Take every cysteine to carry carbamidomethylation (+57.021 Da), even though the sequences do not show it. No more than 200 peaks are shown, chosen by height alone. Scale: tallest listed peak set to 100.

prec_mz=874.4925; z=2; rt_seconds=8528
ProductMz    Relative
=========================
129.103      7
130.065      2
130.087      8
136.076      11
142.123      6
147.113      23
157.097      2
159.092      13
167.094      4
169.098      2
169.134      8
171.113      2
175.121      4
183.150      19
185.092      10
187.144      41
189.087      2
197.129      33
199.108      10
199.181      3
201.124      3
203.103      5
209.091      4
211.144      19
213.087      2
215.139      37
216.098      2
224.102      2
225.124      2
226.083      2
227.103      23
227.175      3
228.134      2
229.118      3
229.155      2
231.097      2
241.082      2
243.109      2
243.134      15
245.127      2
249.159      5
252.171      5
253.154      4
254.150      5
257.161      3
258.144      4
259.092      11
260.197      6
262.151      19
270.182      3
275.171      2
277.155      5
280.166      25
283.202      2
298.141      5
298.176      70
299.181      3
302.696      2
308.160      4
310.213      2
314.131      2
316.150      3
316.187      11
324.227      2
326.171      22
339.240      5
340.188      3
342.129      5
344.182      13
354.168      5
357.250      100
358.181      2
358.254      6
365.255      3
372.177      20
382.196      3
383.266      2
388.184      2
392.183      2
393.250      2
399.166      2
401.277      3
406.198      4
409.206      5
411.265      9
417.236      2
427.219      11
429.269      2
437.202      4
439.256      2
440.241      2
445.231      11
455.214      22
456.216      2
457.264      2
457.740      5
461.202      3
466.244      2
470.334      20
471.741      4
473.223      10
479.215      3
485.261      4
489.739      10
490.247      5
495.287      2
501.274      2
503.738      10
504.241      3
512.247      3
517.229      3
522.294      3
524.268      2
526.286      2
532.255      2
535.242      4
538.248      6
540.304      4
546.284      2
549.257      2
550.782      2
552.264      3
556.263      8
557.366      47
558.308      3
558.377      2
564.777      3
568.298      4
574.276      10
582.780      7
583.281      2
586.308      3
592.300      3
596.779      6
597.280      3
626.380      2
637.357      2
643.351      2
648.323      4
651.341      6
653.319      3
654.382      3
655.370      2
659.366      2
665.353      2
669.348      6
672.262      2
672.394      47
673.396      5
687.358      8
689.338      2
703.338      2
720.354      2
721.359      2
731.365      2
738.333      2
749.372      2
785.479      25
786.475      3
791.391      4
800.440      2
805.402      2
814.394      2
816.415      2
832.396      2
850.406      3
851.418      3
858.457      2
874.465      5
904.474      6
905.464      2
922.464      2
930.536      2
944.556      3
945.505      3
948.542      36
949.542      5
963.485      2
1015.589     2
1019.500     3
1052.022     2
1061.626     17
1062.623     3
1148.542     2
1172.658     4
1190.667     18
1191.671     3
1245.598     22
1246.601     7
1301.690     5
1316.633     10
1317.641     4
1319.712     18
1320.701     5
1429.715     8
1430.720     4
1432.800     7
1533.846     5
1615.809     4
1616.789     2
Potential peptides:
  ITTLEEIYLN[Deamidated]SLPIK - 99%
Mods: deamidation on N10
Chemical formula: C81H134N16O26
Theoretical neutral mass: 1746.9655 Da
Cleavages seen: 13 of 14
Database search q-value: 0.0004
Source protein: Small ribosomal subunit protein uS5 (rps-2, P51403)
Residues: 72-86
Order not shown by the fragments: I1-T2
Marked peaks: 129.10 y1-18, 130.09 y1-17, 136.08 immonium Y, 147.11 y1, 183.15 int. LP-28, 185.09 int. TT-18, 187.14 a2, 197.13 b2-18, 201.12 int. SL, 203.10 int. TT, 211.14 int. LP, 215.14 b2, 225.12 int. LE-18, 229.12 int. LN[Deamidated], 231.10 int. EE-28, 241.08 int. EE-18, 243.13 int. LE, 249.16 int. IY-28, 259.09 int. EE, 260.20 y2, 277.16 int. IY, 298.14 int. LN[Deamidated]S-18, 298.18 b3-18, 299.18 b3-18 13C, 316.15 int. LN[Deamidated]S, 316.19 b3, 324.23 int. LPI, 326.17 int. TLE-18, 339.24 y3-18, 344.18 int. TLE, 354.17 int. LEE-18, 357.25 y3, 358.25 y3 13C, 372.18 int. LEE, 392.18 int. YLN[Deamidated], 401.28 a4, 406.20 int. EIY, 411.27 b4-18, 429.27 b4, 445.23 int. TTLE, 470.33 y4, 473.22 int. TLEE, 479.22 int. YLN[Deamidated]S, 485.26 int. LEEI, 535.24 int. EEIY, 540.30 b5-18, 557.37 y5, 654.38 y6-18, 655.37 y6-17, 659.37 a6, 669.35 b6-18, 672.39 y6, 673.40 y6 13C, 687.36 b6, 785.48 y7, 786.48 y7 13C, 800.44 b7, 930.54 y8-18, 948.54 y8, 949.54 y8 13C, 1061.63 y9, 1062.62 y9 13C, 1172.66 y10-18, 1190.67 y10, 1191.67 y10 13C, 1301.69 y11-18, 1319.71 y11, 1432.80 y12, 1533.85 y13

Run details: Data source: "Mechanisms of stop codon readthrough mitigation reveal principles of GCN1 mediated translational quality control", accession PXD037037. Species listed for the study: Caenorhabditis elegans and Homo sapiens. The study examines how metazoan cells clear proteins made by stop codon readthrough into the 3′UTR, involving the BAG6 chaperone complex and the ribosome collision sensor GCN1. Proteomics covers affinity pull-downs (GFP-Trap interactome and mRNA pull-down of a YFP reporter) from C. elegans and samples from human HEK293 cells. The protein sample was treated with trypsin for digestion. MS2 spectra: HCD, acquired on Q Exactive HF.